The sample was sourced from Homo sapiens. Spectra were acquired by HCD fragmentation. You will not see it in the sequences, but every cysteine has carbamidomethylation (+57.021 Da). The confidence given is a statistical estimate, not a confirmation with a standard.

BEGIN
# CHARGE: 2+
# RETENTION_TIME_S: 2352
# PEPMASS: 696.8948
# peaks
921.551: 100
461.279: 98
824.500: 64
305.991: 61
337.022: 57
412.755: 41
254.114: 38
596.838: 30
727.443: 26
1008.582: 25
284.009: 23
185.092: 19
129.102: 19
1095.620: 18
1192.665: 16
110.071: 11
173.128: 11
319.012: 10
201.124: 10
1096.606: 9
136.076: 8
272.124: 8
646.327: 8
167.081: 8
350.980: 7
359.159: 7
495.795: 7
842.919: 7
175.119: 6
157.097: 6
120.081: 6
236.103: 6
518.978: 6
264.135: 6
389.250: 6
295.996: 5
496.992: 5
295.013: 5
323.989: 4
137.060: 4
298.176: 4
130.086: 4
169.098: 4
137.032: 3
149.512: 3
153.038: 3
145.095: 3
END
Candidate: SLPSSPPPQLLTR
Probability correct: 0.99
Runners-up: none
Elemental formula: C62H105N17O19
Precursor mass error: -1.6 ppm
Explained intensity: 65%
Source protein: Nuclear pore complex protein Nup88 (NUP88, Q99567)
Order not shown by the fragments: S1-L2, P8-L10, L11-T12
Fragment assignments: y1 +R 175.119; y3 +LT 389.250; y6 +PQL 727.443; y7 +P 824.500; y7²⁺ 412.755; y8 +P 921.551; y8²⁺ 461.279; y9 +S 1008.582; y10 +S 1095.620; y11 +P 1192.665; y11²⁺ 596.838; b2 +SL 201.124; b3 +P 298.176; y9-H2O²⁺ 495.795; a2 173.128; PS-CO internal 157.097; PS-H2O internal 167.081; PS internal 185.092; PSS-H2O internal 254.114; PSS internal 272.124